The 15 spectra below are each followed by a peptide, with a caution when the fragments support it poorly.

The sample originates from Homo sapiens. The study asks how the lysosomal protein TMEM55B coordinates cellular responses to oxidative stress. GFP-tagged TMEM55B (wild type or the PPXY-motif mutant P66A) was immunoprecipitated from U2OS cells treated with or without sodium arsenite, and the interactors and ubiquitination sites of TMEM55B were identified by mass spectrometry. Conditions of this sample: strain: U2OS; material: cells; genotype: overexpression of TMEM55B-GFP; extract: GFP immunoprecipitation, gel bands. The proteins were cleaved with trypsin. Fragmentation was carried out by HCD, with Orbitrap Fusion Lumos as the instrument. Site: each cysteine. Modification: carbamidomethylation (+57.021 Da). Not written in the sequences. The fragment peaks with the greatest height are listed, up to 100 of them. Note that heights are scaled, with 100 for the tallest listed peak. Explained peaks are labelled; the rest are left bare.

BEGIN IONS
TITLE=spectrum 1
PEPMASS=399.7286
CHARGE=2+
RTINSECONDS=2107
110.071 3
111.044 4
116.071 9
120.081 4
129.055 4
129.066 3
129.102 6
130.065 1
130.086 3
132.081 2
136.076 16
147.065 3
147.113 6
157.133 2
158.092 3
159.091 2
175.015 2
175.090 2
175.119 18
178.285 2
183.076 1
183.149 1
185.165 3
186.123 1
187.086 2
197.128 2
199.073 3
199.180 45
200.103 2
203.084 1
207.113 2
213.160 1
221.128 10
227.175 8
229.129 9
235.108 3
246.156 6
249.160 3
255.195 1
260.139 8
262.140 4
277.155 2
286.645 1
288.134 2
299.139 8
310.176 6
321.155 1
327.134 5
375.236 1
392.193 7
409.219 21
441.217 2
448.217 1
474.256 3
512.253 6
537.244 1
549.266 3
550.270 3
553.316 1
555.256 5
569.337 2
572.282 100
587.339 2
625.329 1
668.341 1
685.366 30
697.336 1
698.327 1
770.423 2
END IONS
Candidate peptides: unknown
Precursor neutral mass: 797.443 Da

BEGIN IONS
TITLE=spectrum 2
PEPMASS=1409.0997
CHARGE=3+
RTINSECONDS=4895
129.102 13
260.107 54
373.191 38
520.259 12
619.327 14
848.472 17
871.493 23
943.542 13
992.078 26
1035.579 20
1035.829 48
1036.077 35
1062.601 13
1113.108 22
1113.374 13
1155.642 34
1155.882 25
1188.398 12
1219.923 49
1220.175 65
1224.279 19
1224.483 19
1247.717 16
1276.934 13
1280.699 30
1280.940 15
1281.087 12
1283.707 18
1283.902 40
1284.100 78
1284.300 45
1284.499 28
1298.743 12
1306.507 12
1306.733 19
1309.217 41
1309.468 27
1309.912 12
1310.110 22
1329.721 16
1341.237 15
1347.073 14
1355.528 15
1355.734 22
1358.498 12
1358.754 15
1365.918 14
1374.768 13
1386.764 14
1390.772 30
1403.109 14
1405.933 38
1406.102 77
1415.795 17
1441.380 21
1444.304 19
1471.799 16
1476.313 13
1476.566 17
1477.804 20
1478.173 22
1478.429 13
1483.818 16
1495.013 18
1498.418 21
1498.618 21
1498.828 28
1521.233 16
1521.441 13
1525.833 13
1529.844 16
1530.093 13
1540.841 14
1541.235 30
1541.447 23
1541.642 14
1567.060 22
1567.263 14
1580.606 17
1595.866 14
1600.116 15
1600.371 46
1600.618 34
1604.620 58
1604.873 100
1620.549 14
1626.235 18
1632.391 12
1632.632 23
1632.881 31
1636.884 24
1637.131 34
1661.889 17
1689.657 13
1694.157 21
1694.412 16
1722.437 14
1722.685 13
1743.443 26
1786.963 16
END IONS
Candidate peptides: not identified
Precursor neutral mass: 4224.277 Da

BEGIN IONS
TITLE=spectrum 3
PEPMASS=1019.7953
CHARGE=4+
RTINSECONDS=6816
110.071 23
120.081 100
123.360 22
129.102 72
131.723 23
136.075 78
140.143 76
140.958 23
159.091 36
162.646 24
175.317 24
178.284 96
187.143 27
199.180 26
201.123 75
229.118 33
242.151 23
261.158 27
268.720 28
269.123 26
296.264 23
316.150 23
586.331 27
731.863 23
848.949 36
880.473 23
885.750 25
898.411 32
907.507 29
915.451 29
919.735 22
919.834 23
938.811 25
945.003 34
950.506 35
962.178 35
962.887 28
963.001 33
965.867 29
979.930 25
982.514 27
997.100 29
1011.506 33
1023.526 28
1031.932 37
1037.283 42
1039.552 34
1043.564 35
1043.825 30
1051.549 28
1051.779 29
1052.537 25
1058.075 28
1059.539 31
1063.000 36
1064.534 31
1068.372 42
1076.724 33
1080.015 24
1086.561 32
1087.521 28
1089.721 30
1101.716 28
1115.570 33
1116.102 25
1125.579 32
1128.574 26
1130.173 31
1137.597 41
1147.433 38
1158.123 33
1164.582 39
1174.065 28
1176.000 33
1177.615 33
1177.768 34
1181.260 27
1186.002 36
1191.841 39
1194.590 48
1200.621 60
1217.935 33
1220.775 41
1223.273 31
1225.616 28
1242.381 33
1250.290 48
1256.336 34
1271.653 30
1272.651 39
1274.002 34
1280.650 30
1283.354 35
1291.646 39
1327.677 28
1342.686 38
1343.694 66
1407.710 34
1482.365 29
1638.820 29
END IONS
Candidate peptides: no confident match
Precursor neutral mass: 4075.152 Da

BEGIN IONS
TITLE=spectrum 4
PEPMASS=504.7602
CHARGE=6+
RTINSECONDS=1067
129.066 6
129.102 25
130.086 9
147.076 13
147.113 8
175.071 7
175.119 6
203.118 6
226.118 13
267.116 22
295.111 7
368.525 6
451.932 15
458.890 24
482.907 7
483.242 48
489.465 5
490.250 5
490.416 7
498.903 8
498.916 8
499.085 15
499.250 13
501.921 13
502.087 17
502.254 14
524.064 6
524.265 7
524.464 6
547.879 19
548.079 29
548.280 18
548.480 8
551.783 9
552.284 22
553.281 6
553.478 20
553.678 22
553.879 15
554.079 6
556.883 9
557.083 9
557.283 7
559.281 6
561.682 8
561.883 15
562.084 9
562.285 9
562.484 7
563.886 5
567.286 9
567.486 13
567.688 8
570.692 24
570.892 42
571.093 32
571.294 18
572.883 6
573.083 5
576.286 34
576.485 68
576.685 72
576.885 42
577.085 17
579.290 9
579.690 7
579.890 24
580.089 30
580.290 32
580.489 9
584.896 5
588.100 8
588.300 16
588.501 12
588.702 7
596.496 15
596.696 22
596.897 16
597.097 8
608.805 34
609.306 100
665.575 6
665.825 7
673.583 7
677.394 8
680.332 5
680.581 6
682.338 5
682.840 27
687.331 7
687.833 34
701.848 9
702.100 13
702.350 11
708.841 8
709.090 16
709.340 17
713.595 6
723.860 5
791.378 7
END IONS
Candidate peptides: unidentified
Precursor neutral mass: 3022.518 Da

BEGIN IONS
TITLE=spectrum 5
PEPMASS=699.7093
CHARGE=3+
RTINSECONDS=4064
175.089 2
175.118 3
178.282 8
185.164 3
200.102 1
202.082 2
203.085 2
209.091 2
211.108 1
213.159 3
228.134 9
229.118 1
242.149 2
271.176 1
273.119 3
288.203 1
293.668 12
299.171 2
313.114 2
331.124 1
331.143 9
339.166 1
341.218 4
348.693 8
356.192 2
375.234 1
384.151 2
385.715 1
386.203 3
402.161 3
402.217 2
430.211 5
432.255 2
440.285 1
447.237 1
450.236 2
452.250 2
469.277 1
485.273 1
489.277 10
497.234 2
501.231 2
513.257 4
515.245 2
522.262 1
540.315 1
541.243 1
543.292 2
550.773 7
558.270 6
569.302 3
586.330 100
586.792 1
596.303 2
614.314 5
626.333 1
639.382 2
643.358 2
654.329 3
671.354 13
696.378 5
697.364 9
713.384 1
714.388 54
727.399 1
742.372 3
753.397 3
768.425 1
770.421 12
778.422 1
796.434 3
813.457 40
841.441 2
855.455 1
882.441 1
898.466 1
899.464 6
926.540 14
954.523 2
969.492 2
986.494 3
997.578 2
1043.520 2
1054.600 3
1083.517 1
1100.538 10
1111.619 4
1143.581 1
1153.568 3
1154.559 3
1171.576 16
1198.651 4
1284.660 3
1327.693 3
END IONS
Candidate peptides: no peptide assigned
Precursor neutral mass: 2096.106 Da

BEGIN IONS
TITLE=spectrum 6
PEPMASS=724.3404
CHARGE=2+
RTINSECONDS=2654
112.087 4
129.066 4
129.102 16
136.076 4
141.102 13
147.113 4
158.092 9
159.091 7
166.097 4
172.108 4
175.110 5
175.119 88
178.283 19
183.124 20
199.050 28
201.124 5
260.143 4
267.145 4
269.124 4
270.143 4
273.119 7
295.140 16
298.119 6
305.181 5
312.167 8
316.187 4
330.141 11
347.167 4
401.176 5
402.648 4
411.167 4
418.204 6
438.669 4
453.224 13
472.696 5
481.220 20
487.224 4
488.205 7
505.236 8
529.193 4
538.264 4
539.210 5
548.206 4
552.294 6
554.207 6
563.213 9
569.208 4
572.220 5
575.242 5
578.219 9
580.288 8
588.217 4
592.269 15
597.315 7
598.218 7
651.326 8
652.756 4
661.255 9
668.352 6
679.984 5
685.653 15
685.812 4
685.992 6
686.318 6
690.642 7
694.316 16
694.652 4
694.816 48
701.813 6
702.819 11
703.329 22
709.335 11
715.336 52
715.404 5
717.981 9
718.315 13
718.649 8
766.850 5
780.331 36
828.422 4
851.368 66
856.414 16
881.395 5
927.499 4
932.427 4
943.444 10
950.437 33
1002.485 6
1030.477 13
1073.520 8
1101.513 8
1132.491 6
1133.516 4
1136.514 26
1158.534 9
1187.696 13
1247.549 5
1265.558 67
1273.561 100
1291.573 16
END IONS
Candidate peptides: no peptide assigned
Precursor neutral mass: 1446.666 Da

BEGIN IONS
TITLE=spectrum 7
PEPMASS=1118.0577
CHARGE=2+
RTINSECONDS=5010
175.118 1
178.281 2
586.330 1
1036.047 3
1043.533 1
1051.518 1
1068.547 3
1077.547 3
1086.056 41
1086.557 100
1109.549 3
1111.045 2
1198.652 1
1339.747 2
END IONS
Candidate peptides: no reliable match
Precursor neutral mass: 2234.101 Da

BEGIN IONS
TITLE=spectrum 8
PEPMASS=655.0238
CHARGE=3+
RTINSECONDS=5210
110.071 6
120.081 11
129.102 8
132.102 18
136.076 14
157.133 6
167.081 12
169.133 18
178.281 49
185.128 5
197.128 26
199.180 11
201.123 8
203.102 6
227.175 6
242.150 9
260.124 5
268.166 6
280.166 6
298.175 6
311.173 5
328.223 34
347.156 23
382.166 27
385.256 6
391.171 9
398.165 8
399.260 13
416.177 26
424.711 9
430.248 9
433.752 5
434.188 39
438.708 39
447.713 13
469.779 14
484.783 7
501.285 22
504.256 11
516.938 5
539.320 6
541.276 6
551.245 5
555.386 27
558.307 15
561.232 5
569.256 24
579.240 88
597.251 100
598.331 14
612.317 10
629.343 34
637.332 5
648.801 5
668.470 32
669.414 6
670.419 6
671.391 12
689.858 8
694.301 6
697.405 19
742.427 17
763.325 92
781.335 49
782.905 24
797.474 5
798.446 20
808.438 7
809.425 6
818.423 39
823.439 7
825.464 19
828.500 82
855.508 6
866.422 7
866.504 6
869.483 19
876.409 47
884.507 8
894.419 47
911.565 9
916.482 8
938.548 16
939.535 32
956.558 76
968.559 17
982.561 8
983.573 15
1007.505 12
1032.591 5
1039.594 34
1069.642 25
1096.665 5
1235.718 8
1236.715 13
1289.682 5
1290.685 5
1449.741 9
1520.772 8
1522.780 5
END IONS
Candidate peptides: no reliable match
Precursor neutral mass: 1962.050 Da

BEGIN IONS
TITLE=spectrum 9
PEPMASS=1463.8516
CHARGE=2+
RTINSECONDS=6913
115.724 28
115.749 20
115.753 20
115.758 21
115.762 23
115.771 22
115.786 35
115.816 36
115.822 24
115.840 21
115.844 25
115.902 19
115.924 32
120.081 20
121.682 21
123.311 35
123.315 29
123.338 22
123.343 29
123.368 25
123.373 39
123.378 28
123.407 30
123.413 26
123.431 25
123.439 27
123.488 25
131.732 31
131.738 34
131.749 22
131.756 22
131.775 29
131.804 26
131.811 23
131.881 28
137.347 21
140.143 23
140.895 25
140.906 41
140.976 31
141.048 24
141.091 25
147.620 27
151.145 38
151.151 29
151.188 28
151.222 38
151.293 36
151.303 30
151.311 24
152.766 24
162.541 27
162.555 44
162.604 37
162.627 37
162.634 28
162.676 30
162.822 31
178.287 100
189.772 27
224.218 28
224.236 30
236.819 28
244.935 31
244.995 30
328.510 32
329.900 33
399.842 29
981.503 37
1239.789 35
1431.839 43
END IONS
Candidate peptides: no confident match
Precursor neutral mass: 2925.689 Da

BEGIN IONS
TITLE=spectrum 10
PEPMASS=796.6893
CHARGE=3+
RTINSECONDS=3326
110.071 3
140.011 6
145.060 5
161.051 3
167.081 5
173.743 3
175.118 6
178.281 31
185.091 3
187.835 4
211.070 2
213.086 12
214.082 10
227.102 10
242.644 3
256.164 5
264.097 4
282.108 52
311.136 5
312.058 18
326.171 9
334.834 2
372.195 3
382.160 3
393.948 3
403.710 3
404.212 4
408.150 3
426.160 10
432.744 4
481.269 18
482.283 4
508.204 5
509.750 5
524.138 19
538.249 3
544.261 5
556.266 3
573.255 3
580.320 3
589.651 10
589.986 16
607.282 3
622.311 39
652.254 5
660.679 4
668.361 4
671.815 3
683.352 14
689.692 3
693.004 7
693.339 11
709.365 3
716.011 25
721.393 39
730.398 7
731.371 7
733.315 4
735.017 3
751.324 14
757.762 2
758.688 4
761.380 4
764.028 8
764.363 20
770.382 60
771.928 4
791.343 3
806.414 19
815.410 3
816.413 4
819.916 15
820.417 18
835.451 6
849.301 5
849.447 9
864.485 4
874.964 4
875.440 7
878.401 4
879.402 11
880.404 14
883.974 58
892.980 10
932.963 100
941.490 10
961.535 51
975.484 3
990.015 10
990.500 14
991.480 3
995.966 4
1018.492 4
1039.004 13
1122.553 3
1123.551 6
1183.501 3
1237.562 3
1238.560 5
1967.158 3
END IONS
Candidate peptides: none found
Precursor neutral mass: 2387.046 Da

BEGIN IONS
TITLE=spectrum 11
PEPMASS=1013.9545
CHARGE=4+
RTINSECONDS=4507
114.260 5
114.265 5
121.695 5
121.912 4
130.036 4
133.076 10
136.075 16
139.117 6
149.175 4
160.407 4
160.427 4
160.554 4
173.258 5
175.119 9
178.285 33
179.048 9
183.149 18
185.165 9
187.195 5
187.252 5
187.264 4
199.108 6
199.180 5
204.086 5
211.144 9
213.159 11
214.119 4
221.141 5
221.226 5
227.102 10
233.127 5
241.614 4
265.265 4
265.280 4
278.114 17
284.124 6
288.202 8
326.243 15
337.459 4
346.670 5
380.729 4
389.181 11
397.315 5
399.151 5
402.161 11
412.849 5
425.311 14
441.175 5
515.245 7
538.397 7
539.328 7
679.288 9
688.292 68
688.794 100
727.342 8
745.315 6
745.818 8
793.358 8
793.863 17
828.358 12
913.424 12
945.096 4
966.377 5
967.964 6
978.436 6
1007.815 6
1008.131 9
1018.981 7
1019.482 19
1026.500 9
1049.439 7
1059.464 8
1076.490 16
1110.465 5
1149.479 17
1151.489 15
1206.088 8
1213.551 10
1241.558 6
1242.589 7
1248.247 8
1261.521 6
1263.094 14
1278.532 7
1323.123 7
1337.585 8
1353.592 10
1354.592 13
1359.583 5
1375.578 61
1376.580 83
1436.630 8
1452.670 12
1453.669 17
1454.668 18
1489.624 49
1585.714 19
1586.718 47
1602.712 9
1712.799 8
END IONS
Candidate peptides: not identified
Precursor neutral mass: 4051.789 Da

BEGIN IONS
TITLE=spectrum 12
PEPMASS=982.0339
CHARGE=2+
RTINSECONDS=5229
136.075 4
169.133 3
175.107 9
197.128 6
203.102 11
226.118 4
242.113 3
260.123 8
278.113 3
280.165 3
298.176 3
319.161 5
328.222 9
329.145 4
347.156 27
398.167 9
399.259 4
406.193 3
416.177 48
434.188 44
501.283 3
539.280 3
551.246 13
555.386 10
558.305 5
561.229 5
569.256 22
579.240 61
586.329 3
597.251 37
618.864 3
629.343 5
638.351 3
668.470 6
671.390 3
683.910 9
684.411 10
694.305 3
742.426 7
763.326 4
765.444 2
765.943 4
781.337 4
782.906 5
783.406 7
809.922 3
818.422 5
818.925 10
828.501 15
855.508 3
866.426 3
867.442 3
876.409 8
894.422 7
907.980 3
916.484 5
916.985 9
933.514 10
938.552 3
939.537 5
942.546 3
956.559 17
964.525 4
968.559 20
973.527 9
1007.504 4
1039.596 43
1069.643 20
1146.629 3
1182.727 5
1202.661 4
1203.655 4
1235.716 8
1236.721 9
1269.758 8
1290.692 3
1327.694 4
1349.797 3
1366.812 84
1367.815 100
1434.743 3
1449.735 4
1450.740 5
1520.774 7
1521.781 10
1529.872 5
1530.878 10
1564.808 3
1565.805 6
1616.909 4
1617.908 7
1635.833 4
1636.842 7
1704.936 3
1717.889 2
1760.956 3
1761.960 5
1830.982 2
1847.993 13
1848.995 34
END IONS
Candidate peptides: none found
Precursor neutral mass: 1962.053 Da

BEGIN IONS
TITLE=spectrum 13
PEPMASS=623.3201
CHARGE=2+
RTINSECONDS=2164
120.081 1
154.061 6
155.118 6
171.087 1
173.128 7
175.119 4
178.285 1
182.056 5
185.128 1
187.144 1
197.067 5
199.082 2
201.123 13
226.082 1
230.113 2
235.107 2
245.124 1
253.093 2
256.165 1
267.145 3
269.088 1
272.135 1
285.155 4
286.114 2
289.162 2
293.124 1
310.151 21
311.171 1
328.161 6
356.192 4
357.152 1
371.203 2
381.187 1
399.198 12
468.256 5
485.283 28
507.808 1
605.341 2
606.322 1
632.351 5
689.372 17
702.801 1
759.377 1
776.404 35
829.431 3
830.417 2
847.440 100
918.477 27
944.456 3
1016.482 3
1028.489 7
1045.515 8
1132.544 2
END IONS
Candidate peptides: none found
Precursor neutral mass: 1244.626 Da

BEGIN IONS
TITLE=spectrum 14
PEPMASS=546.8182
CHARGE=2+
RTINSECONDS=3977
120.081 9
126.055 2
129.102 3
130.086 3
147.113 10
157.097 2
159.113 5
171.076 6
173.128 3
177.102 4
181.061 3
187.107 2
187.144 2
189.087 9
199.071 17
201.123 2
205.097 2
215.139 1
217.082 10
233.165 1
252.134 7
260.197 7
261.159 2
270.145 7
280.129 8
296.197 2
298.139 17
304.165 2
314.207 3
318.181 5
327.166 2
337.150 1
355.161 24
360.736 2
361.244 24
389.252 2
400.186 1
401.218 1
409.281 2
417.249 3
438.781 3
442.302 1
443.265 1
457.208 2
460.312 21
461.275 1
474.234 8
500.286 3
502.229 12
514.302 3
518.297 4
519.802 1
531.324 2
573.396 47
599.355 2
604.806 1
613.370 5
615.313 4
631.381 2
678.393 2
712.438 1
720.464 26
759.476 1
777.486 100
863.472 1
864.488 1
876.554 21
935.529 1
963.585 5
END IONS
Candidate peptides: unassigned
Precursor neutral mass: 1091.622 Da

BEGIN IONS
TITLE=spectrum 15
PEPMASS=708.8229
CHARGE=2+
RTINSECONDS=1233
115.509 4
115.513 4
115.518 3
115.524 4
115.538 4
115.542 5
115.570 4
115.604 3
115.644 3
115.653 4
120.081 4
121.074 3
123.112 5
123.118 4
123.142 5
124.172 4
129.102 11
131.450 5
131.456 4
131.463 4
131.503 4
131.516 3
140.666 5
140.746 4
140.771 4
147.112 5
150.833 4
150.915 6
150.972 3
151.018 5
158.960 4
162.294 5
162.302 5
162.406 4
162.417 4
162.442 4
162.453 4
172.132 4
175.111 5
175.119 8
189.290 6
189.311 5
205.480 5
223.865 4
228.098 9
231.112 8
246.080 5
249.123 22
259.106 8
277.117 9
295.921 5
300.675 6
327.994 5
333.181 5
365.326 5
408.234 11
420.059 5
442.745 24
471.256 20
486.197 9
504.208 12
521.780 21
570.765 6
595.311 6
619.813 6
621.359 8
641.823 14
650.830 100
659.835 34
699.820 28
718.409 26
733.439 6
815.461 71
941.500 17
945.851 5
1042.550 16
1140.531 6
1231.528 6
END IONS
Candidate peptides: no confident match
Precursor neutral mass: 1415.631 Da